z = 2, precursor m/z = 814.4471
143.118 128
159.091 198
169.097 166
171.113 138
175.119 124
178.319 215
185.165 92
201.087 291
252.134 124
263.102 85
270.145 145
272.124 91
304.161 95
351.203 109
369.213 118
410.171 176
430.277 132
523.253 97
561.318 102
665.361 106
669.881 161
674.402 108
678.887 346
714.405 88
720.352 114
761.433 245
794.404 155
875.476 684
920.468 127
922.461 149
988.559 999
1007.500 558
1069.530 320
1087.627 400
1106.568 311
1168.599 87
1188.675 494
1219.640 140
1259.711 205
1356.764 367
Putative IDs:
* AEAPATVLNSLMGVVR, probability 99%
Chemical formula: C70H122N20O22S; Monoisotopic mass: 1626.8763 Da; Precursor mass error: +2.0 ppm; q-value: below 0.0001; Neutral mass: 1626.880 Da; Residues the ladder does not order: A1-E2, G13-V15
Peak assignments: 169.097 internal AP, 175.119 y1, 201.087 b2, 252.134 internal PAT-18, 270.145 internal PAT, 272.124 b3, 369.213 internal PATV, 430.277 y4, 523.253 b6-18, 561.318 y5, 669.881 y13-18^2+, 674.402 y6, 678.887 y13^2+, 714.405 y14^2+, 761.433 y7, 875.476 y8, 988.559 y9, 1087.627 y10, 1188.675 y11, 1259.711 y12, 1356.764 y13
Probable second peptide in the scan: FDFLVSSLSITDER [z=2] - 263.102 b2, 304.161 y2, 410.171 b3, 720.352 y6, 920.468 y8, 1007.500 y9, 1106.568 y10

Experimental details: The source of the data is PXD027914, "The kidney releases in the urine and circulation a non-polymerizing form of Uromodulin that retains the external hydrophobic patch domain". The sample: organism: Homo sapiens; method: Orbitrap Fusion Lumos, trypsin digest, EThcD. Protease for the digest: trypsin. Fragmentation = HCD.